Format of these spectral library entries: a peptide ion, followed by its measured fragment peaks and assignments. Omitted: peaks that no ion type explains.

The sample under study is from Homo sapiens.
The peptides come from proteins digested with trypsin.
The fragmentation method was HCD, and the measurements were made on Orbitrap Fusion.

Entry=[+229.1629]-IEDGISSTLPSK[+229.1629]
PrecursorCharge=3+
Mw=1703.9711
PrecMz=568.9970
peak_mz, intensity, Annotation
230.17, 620, tag ion
280.68, 215, y3++
315.26, 88, a1+
343.25, 240, b1+
376.28, 429, y1+
463.31, 328, y2+
472.30, 52, b2+
542.35, 35, y3-H2O+
560.36, 1000, y3+
587.32, 185, b3+
644.34, 712, b4+
729.43, 186, a5+
757.43, 382, b5+
826.44, 81, b6-H2O+
844.45, 112, b6+
913.48, 135, b7-H2O+
931.48, 61, b7+
1014.53, 203, b8-H2O+
1032.54, 51, b8+
Certainty: 99%

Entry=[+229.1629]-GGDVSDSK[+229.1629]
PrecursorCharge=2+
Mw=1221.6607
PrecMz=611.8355
peak_mz, intensity, Annotation
230.17, 1000, tag ion
259.20, 59, a1+
287.19, 85, b1+
316.22, 34, a2+
344.21, 65, b2+
376.27, 182, y1+
459.24, 861, b3+
463.31, 833, y2+
530.31, 33, a4+
558.31, 180, b4+
578.33, 108, y3+
602.83, 73, prec-H2O++
617.35, 26, a5+
645.34, 114, b5+
665.37, 194, y4+
742.36, 18, b6-H2O+
760.37, 664, b6+
764.43, 259, y5+
847.40, 90, b7+
936.47, 102, y7+
Certainty: 99%

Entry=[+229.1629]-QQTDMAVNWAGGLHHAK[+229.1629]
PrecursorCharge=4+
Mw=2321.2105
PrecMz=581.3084
peak_mz, intensity, Annotation
143.12, 64, internal AV-CO
159.09, 365, imm. W
171.11, 28, internal AV
203.08, 25, internal MA
214.12, 46, internal VN
230.17, 155, tag ion
273.13, 146, internal NW-CO
275.12, 65, internal HH
292.69, 201, y3++
301.13, 54, internal NW
358.23, 114, b1+
361.22, 235, y4++
365.19, 47, internal GGLH
372.16, 39, internal NWA
376.27, 279, y1+
446.27, 28, y6++
447.31, 566, y2+
474.78, 216, y7++
486.29, 160, b2+
510.30, 312, y8++
584.37, 528, y3+
587.34, 48, b3+
603.34, 168, y9++
651.85, 53, y10-NH3++
660.36, 146, y10++
702.36, 1000, b4+
709.89, 54, y11++
721.43, 159, y4+
805.41, 39, a5+
833.40, 414, b5+
876.44, 72, a6+
904.44, 453, b6+
948.56, 87, y7+
1003.51, 78, b7+
1019.59, 60, y8+
Certainty: 99%

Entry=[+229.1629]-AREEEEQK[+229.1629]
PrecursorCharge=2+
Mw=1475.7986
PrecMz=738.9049
peak_mz, intensity, Annotation
230.17, 670, tag ion
273.21, 37, a1+
301.21, 78, b1+
376.27, 213, y1+
457.31, 83, b2+
504.33, 150, y2+
586.35, 39, b3+
588.80, 47, y7++
633.37, 106, y3+
687.39, 49, a4+
698.36, 63, b4-NH3+
715.39, 134, b4+
729.89, 117, prec-H2O++
730.39, 1000, prec-NH3++
762.42, 94, y4+
816.43, 37, a5+
827.41, 76, b5-NH3+
844.43, 108, b5+
1020.50, 89, y6+
1101.53, 111, b7+
Certainty: 99%

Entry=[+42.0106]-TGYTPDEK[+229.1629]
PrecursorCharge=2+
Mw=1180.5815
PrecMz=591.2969
peak_mz, intensity, Annotation
136.08, 1000, imm. Y
144.07, 23, b1+
183.08, 122, b2-H2O+
185.09, 40, internal PD-CO
193.10, 294, internal GY-CO
213.09, 66, internal PD
221.09, 55, internal GY
230.17, 272, tag ion
237.12, 20, internal YT-CO
265.12, 107, internal YT
304.13, 27, internal GYT-H2O
322.14, 131, internal GYT
336.15, 124, a3+
342.13, 18, internal PDE
350.20, 14, y4-H2O++
359.20, 137, y4++
364.15, 41, b3+
376.27, 222, y1+
400.72, 14, y5-H2O++
465.20, 38, b4+
487.31, 45, y2-H2O+
505.32, 379, y2+
602.34, 25, y3-H2O+
603.32, 17, y3-NH3+
620.34, 344, y3+
699.39, 14, y4-H2O+
717.40, 611, y4+
818.45, 80, y5+
Certainty: 99%